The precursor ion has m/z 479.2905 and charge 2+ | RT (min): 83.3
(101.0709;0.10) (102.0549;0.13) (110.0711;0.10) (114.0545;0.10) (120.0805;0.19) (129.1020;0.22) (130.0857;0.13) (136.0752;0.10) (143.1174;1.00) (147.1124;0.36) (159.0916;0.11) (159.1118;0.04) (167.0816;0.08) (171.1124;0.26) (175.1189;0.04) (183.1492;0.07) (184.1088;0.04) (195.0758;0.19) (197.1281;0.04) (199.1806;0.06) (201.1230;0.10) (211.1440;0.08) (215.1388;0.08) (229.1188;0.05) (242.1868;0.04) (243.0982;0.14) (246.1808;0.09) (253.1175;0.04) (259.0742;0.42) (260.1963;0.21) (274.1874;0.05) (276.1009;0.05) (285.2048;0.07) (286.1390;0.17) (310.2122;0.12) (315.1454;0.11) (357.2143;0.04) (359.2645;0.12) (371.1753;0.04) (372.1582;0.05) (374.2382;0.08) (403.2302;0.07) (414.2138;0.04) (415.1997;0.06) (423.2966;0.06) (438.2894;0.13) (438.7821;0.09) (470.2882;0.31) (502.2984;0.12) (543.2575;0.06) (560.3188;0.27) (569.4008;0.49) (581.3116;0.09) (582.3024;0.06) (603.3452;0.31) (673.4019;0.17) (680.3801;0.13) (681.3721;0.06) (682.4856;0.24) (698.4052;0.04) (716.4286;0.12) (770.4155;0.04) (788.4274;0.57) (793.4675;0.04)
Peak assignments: {"147.1124": "y1 +K", "260.1963": "y2 +L", "359.2645": "y3 +V", "569.4008": "y5 +PI", "285.2048": "y5++", "682.4856": "y6 +L", "276.1009": "b2 +QM(ox)", "129.1020": "y1-H2O", "130.0857": "y1-NH3", "242.1868": "y2-H2O", "259.0742": "b2-NH3", "371.1753": "b3-H2O", "372.1582": "b3-NH3", "581.3116": "b5-H2O", "680.3801": "b6-H2O", "793.4675": "b7-H2O", "101.0709": "a1", "470.2882": "parent-H2O++", "310.2122": "int. PIV", "423.2966": "int. LPIV"}
Peptide: QM(ox)LPIVLK (0.99)
Modified residues: oxidation on M2
Monoisotopic mass: 956.5729 Da
Precursor error: -6.7 ppm
Bonds covered: 5 of 7
Order not shown by the fragments: Q1-M2, P4-I5

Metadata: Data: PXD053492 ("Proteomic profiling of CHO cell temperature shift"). Taxon: Cricetulus griseus. Experimental condition: strain: CHO-K1 (monoclonal antibody producing); material: cells; medium: SFM-II; treatment: temperature shift to 31 °C. Cleaved with trypsin. Fragment spectra were generated by HCD and measured on Orbitrap Eclipse.